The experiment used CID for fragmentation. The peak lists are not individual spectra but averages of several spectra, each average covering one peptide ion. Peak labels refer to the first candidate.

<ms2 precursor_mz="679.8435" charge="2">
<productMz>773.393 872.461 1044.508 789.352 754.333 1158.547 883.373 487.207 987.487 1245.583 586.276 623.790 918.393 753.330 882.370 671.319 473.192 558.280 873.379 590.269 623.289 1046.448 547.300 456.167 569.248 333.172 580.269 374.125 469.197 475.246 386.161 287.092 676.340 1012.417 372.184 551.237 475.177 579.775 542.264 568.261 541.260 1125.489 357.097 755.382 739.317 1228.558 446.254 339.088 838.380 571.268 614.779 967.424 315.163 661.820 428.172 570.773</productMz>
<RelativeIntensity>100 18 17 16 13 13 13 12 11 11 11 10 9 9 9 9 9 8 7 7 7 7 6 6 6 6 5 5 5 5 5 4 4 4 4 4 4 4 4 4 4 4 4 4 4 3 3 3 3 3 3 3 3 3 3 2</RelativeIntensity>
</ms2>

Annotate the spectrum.
NGD internal 287.092, b3 315.163, y3 333.172, b4 372.184, SNGD internal 374.125, NGDV internal 386.161, y4 446.254, b5-H2O 469.197, b5 487.207, y5 547.300, a6 558.280, b6-H2O 568.261, b6-NH3 569.248, y11-H2O++ 570.773, y11-NH3++ 571.268, y11++ 579.775, y11++ isotope 580.269, b6 586.276, y12-NH3++ 614.779, y12++ 623.289, y12++ isotope 623.790, precursor-NH3++ 671.319, y6 676.340, y7-H2O 755.382, y7 773.393, y8 872.461, y9 987.487, y10 1044.508, y11 1158.547, y12-NH3 1228.558, y12 1245.583

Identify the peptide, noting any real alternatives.
ISNGDVPETIEGK
Confidence: 0.99